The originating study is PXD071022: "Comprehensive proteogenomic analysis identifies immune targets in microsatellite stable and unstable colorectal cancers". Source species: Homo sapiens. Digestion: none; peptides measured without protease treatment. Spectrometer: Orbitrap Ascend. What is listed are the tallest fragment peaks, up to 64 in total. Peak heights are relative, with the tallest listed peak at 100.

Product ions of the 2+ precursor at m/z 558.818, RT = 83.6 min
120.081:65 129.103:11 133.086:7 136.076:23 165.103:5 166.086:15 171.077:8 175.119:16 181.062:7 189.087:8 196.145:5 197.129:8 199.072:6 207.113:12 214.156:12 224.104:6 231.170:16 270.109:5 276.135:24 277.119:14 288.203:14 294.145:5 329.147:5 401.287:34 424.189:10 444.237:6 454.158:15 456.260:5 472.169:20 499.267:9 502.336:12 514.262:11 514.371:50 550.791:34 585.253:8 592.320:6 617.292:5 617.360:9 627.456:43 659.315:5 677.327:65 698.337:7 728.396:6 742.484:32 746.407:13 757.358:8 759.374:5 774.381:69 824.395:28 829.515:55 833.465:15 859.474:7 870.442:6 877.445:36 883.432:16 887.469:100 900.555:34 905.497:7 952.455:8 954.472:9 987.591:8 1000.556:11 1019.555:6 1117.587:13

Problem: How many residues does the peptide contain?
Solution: Length: 10 residues.

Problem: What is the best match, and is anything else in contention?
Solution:
* ESASDILILR (near certain, 99%)

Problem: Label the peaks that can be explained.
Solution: 175.12 y(1), 189.09 a(2), 199.07 b(2)-H2O, 270.11 b(3)-H2O, 288.20 y(2), 401.29 y(3), 472.17 b(5)-H2O, 514.37 y(4), 585.25 b(6)-H2O, 627.46 y(5), 698.34 b(7)-H2O, 742.48 y(6), 829.52 y(7), 900.56 y(8), 987.59 y(9)
Further peaks fit a co-eluting peptide: KENAAYFQF (2+, m/z 559.27): 166.09 y(1), 294.15 y(2), 514.26 b(5), 677.33 b(6), 824.40 b(7), 952.46 b(8)